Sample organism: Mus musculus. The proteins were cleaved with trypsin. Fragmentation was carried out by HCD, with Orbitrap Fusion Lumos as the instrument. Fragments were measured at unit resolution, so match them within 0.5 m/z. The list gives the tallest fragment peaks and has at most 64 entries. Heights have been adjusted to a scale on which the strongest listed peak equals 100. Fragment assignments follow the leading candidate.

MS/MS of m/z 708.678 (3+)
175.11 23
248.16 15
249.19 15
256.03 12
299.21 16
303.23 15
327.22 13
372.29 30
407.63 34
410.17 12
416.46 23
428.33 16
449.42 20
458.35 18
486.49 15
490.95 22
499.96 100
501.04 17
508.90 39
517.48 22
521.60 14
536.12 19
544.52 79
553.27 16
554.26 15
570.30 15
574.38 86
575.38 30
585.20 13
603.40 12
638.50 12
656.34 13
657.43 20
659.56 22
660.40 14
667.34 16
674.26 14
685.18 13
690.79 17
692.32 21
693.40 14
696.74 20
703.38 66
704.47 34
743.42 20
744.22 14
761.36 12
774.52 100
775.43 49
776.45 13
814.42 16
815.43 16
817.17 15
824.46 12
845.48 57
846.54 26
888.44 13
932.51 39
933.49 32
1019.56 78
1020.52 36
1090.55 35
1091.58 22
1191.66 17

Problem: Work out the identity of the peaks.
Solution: y1 (175.11), y2 (303.23), b4-NH3 (327.22), b12-H2O^2 (508.90), y4 (517.48), b13-H2O^2 (544.52), b13^2 (553.27), y5 (574.38), y5 M+1 (575.38), b7 (603.40), b8-H2O (656.34), b8 (674.26), y6 (703.38), y6 M+1 (704.47), b9-H2O (743.42), b9 (761.36), y7 (774.52), y7 M+1 (775.43), b10-H2O (814.42), y8 (845.48), y8 M+1 (846.54), y9 (932.51), y10 (1019.56), y10 M+1 (1020.52), y11 (1090.55), y11 M+1 (1091.58), y12 (1191.66)

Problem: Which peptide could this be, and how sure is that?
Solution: QGSATSAASATTASSAAEGTLQR
Reliability: high
Not ruled out: -

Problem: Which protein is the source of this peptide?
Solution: Dual specificity protein phosphatase 15 (Dusp15, Q8R4V2), residues 177 to 199.

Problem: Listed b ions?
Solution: b7, b8, b9 and b13.

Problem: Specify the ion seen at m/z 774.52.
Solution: The peak at m/z 774.52 is assigned to y7, which represents the last 7 residues (AEGTLQR), charge 1+.